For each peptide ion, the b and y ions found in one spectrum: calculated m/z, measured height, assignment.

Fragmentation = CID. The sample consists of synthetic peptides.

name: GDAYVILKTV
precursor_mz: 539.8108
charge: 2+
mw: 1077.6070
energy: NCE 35
mzs: [173.056, 219.134, 244.093, 347.229, 407.156, 418.268, 430.747, 453.787, 460.313, 481.271, 506.225, 511.300, 573.397, 619.309, 672.465, 732.393, 835.529, 860.488, 906.566, 961.535]
intensities: [6, 45, 8, 20, 11, 5, 18, 15, 26, 40, 33, 68, 28, 23, 24, 58, 9, 100, 1, 34]
ion: ["b2", "y2", "b3", "y3", "b4", "y7(2+)", "b8(2+)", "y8(2+)", "y4", "b9(2+)", "b5", "y9(2+)", "y5", "b6", "y6", "b7", "y7", "b8", "y8", "b9"]

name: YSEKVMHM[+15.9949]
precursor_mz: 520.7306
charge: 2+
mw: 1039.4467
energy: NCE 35
mzs: [166.053, 251.103, 254.624, 267.114, 303.112, 331.162, 380.145, 395.683, 434.153, 438.208, 439.199, 508.240, 533.221, 607.309, 661.316, 738.349, 790.359, 875.408, 877.391]
intensities: [53, 100, 53, 4, 14, 1, 34, 8, 12, 20, 27, 15, 12, 12, 31, 15, 70, 46, 9]
ion: ["y1", "b2", "b4(2+)", "y4(2+)", "y2", "y5(2+)", "b3", "y6(2+)", "y3", "b7(2+)", "y7(2+)", "b4", "y4", "b5", "y5", "b6", "y6", "b7", "y7"]

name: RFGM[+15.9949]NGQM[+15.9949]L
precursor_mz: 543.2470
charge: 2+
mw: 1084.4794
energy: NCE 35
mzs: [279.137, 304.177, 361.198, 404.182, 407.196, 464.217, 477.700, 508.234, 578.260, 622.277, 679.298, 782.317, 807.357]
intensities: [25, 5, 2, 5, 4, 9, 100, 11, 5, 7, 4, 5, 35]
ion: ["y2", "b2", "b3", "b7(2+)", "y3", "y4", "b8(2+)", "b4", "y5", "b5", "b6", "y7", "b7"]

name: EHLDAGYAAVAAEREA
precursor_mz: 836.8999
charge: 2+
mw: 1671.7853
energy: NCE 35
mzs: [267.109, 375.199, 380.193, 429.193, 464.712, 495.220, 504.241, 514.246, 554.275, 566.257, 575.278, 585.283, 589.794, 623.278, 646.315, 647.307, 649.804, 703.849, 727.855, 745.384, 772.379, 786.342, 792.376, 816.421, 857.379, 887.458, 928.416, 1027.484, 1050.521, 1098.521, 1107.543, 1169.559, 1178.580, 1293.607, 1298.601, 1406.691]
intensities: [4, 2, 6, 2, 2, 6, 4, 2, 4, 38, 23, 8, 4, 8, 36, 6, 13, 4, 30, 28, 21, 19, 100, 32, 17, 26, 15, 13, 11, 13, 58, 4, 19, 21, 4, 17]
ion: ["b2", "y3", "b3", "b8(2+)", "b9(2+)", "b4", "y4", "b10(2+)", "y11(2+)", "b5", "y5", "b12(2+)", "y12(2+)", "b6", "y6", "y13(2+)", "b13(2+)", "y14(2+)", "b14(2+)", "y7", "y15(2+)", "b7", "b15(2+)", "y8", "b8", "y9", "b9", "b10", "y10", "b11", "y11", "b12", "y12", "y13", "b13", "y14"]

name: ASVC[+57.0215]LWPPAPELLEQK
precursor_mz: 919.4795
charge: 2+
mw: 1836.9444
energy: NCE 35
mzs: [531.260, 654.353, 717.339, 790.911, 814.392, 856.477, 982.482, 1024.567, 1121.620, 1307.699, 1420.783, 1434.745]
intensities: [4, 1, 13, 2, 2, 5, 3, 4, 100, 10, 1, 1]
ion: ["b5", "y11(2+)", "b6", "y13(2+)", "b7", "y7", "b9", "y9", "y10", "y11", "y12", "b13"]

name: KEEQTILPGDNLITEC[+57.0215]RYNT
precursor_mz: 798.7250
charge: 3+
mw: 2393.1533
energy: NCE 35
mzs: [387.187, 397.172, 421.677, 470.261, 472.201, 498.772, 515.246, 528.743, 553.273, 556.285, 585.285, 613.307, 616.294, 642.306, 669.849, 713.304, 726.391, 728.330, 729.378, 776.914, 833.399, 841.436, 842.346, 921.451, 939.515, 940.465, 943.394, 996.536, 999.502, 1056.478, 1069.015, 1081.033, 1111.563, 1133.536, 1138.055, 1169.562, 1225.606, 1338.690, 1451.774]
intensities: [1, 2, 2, 2, 6, 1, 2, 4, 6, 6, 1, 6, 3, 1, 56, 21, 68, 3, 41, 99, 43, 12, 100, 10, 2, 2, 44, 3, 30, 15, 1, 88, 3, 1, 21, 1, 4, 6, 4]
ion: ["b3", "y3", "y6(2+)", "b8(2+)", "y7(2+)", "b9(2+)", "b4", "y8(2+)", "y4", "b10(2+)", "y9(2+)", "b11(2+)", "b5", "y10(2+)", "b12(2+)", "y5", "b13(2+)", "y12(2+)", "b6", "b14(2+)", "y14(2+)", "b15(2+)", "y6", "b16(2+)", "b8", "y16(2+)", "y7", "b9", "b17(2+)", "y8", "y18(2+)", "b18(2+)", "b10", "y19(2+)", "b19(2+)", "y9", "b11", "b12", "b13"]

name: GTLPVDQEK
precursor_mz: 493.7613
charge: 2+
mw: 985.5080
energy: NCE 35
mzs: [272.160, 358.185, 404.214, 414.727, 468.282, 519.241, 583.309, 618.309, 715.362, 828.446]
intensities: [5, 26, 3, 30, 2, 2, 3, 1, 100, 6]
ion: ["b3", "y6(2+)", "y3", "y7(2+)", "b5", "y4", "b6", "y5", "y6", "y7"]

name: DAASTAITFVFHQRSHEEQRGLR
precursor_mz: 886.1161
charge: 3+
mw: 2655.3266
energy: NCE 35
mzs: [315.196, 345.140, 379.717, 512.768, 517.225, 556.284, 629.384, 630.309, 634.334, 698.364, 731.357, 758.427, 766.893, 773.394, 840.427, 889.961, 949.961, 963.496, 977.494, 1014.482, 1070.562, 1078.511, 1106.080, 1111.560, 1156.562, 1185.073, 1200.120, 1235.639, 1241.615]
intensities: [7, 5, 7, 2, 5, 7, 10, 5, 5, 7, 2, 20, 7, 2, 24, 2, 7, 37, 2, 100, 73, 7, 56, 2, 49, 7, 46, 15, 22]
ion: ["y5(2+)", "b4", "y6(2+)", "y8(2+)", "b6", "y9(2+)", "y5", "b7", "y10(2+)", "y11(2+)", "b8", "y6", "y12(2+)", "b14(2+)", "y13(2+)", "y14(2+)", "b17(2+)", "y15(2+)", "b10", "b18(2+)", "y17(2+)", "b19(2+)", "y18(2+)", "y9", "b20(2+)", "b21(2+)", "y20(2+)", "y21(2+)", "b22(2+)"]